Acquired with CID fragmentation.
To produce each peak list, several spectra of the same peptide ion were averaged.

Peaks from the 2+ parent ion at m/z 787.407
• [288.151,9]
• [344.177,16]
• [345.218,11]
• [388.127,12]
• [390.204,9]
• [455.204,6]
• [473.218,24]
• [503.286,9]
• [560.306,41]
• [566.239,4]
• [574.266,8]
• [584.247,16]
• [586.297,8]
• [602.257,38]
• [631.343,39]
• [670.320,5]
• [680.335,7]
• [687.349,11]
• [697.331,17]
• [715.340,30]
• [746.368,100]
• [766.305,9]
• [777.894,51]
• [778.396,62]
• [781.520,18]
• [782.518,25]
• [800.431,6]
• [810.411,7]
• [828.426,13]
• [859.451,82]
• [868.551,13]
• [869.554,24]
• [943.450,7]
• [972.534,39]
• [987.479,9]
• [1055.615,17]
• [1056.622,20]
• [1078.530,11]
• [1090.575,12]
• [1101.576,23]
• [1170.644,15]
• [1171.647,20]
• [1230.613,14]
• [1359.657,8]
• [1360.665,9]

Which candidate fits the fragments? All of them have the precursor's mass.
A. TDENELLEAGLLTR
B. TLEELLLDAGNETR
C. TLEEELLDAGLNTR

Selected: C, TLEEELLDAGLNTR. A count of matched b and y ions gives 0 for A, 7 for B and 17 for C.

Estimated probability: 99%
Peak identities: 746.368 [y7] | 859.451 [y8] | 778.396 [precursor-18^2] | 560.306 [y5] | 631.343 [y6] | 972.534 [y9] | 602.257 [b5] | 715.340 [b6] | 473.218 [b4] | 1101.576 [y10] | 697.331 [b6-18] | 344.177 [b3] | 584.247 [b5-18] | 1230.613 [y11] | 828.426 [b7] | 388.127 [int. EEE] | 687.349 [a6] | 390.204 [y3] | 1360.665 [y12+i] | 503.286 [y4] | 574.266 [a5] | 1359.657 [y12] | 810.411 [b7-18] | 943.450 [b8] | 680.335 [y12^2] | 800.431 [a7] | 455.204 [b4-18]